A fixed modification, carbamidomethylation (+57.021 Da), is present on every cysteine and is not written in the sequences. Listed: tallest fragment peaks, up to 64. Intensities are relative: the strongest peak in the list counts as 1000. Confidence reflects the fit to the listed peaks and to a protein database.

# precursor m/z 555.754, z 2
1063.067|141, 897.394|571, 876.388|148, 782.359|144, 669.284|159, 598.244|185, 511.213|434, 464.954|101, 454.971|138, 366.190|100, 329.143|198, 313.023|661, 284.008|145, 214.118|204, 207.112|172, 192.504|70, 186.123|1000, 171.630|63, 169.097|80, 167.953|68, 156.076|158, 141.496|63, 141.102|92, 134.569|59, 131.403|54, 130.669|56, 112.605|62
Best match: NVDLASPEEH
Certainty: 0.99
Formula: C46H71N13O19
Calculated monoisotopic mass: 1109.4989 Da
Bonds covered: 6 of 9
Protein match: Protein PALS1 (PALS1, Q8N3R9)
Taxon: Homo sapiens
Measured neutral mass: 1109.493 Da
Residues whose order the peaks leave open: N1-V2, P7-E9
Peak annotations: y1 156.076; a2 186.123; b2 214.118; b3 329.143; y4 511.213; y5 598.244; y6 669.284; y7 782.359; y8 897.394

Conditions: The origin of the sample is Homo sapiens. Dissociation method: HCD.